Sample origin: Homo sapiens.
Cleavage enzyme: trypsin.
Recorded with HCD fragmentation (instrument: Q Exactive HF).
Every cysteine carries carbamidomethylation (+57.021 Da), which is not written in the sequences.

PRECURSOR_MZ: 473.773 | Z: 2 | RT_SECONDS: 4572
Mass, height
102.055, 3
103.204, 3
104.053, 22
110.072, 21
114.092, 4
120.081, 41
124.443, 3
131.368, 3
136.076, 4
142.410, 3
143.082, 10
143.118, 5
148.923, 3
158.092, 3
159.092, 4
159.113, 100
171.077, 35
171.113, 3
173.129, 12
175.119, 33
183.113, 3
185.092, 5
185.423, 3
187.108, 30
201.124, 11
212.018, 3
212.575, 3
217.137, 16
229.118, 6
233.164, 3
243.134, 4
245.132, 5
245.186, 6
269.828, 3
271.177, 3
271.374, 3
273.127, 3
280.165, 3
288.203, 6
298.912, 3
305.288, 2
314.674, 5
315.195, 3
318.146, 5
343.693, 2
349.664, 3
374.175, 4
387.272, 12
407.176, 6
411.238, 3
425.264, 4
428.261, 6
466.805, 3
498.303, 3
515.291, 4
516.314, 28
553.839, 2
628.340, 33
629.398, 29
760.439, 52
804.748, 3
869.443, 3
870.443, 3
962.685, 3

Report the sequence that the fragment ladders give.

Neutral precursor mass: 945.531 Da, from m/z 473.773 at charge 2+.

y ladder, starting at 19.018 for water plus a proton, read from the C-terminus:
y1 175.119: +156.101 = R
y2 288.203: +113.084 = L/I
y3 387.272: +99.069 = V
y4 516.314: +129.042 = E
y5 629.398: +113.084 = L/I
y6 760.439: +131.041 = M
Last y ion to MH+: 186.10 = a gap consistent with S + V

The b ladder begins at 1.007 (a proton) and is read from the N-terminus:
b2 187.108: +186.101 = a gap consistent with S + V
b3 318.146: +131.038 = M

Reading, N- to C-terminus: [gap 186.101]MLEVLR (unresolved stretches are given as masses). Leu and Ile weigh the same, so both are written L.

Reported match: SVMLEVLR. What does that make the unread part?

The gap of 186.101 is SV, calculated 186.100.
Calculated mass 945.532 Da; observed 945.531 Da.

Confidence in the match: confident
Assigned peaks:
- imm E, 102.055
- imm M, 104.053
- y1-NH3, 158.092
- a2, 159.113
- y1, 175.119
- b2, 187.108
- EV-CO internal, 201.124
- ML-CO internal, 217.137
- EV internal, 229.118
- LE internal, 243.134
- ML internal, 245.132
- y2-NH3, 271.177
- y2, 288.203
- b3, 318.146
- MLE internal, 374.175
- y3, 387.272
- y4-H2O, 498.303
- y4, 516.314
- y5, 629.398
- y6, 760.439